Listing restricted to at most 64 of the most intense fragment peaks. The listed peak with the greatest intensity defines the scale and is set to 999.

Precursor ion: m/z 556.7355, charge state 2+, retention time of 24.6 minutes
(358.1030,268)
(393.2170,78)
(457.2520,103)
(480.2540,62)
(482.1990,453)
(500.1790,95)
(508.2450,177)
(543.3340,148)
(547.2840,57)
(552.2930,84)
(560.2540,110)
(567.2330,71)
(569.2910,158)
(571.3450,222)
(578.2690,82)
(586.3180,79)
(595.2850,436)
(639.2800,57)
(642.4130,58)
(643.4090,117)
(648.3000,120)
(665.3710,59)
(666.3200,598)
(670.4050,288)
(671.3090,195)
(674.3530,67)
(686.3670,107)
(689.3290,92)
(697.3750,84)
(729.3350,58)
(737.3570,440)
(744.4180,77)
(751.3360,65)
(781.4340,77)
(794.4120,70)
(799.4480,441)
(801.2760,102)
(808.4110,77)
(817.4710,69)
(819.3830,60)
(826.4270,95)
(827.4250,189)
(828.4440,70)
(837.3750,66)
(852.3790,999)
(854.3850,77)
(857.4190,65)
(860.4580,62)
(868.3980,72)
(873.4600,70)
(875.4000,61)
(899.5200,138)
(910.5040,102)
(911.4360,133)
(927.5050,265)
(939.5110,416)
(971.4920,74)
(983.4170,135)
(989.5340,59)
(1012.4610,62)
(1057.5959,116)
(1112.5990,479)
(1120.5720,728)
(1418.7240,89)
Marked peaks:
| m/z | ion |
|---|---|
| 482.1990 | y3 +HYY |
| 595.2850 | y4 +L |
| 666.3200 | y5 +A |
| 737.3570 | y6 +A |
| 852.3790 | y7 +D |
| 983.4170 | y8 +M |
| 358.1030 | b3-H2O |
| 500.1790 | b5-H2O |
| 393.2170 | internal AALH |
Candidates:
  EMDAALHYY, 0.99
Molecular formula: C50H69N11O16S
Mass error: -7.2 ppm
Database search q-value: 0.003
From protein: Intraflagellar transport protein 140 homolog (IFT140, Q96RY7)
Protein positions: 970-978
Species: Homo sapiens
Stretches of unproven order: H7-Y9

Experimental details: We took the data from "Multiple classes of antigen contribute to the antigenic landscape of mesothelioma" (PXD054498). Sample organism: Homo sapiens. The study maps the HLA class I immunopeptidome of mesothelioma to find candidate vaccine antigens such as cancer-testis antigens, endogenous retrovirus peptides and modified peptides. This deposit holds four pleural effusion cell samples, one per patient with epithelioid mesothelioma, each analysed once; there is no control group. Enzyme: none (no digestion step). The mass spectrometer used for acquisition was Bruker Daltonics timsTOF series.